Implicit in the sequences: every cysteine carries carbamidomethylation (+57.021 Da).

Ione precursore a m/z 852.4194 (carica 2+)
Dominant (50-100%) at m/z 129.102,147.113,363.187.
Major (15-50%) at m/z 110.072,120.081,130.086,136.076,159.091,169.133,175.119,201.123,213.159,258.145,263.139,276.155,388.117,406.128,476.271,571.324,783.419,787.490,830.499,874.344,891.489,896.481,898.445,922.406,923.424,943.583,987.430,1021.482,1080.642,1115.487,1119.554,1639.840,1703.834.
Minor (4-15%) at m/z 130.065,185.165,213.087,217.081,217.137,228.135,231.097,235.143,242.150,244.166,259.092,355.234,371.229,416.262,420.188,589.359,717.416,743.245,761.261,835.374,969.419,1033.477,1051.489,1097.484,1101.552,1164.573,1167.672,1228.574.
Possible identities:
  EEM[Oxidation]MSHLIQLISEK	very strong
Mods: oxidation on M3; Molecular formula: C72H122N18O25S2; Precursor mass error: -1.6 ppm; Share of listed intensity explained: 61%; Order not shown by the fragments: none
Annotation:
110.072  imm H
129.102  y1-H2O
130.086  y1-NH3
147.113  y1
201.123  internal-IS
217.081  internal-SE
231.097  a2
242.150  internal-IQ
258.145  y2-H2O
259.092  b2
276.155  y2
355.234  internal-LIQ
363.187  y3
388.117  b3-H2O
406.128  b3
476.271  y4
589.359  y5
717.416  y6
743.245  b6-H2O
761.261  b6
830.499  y7
874.344  b7
923.424  b8-CH4SO
943.583  y8
969.419  b8-H2O
987.430  b8
1051.489  b9-CH4SO
1080.642  y9
1097.484  b9-H2O
1115.487  b9
1164.573  b10-CH4SO
1167.672  y10
1228.574  b10
1703.834  p

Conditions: Species listed for the study: Spodoptera frugiperda and Trichoplusia ni. The sample: strain: Sf21; material: cells; extract: tryptic peptides, high pH reversed-phase prefractionated; method: MaxQuant Andromeda peak list, HCD FTMS. Peptides were generated by digestion with trypsin. Where isotope peaks gave a fragment's charge, it was converted to its singly charged m/z.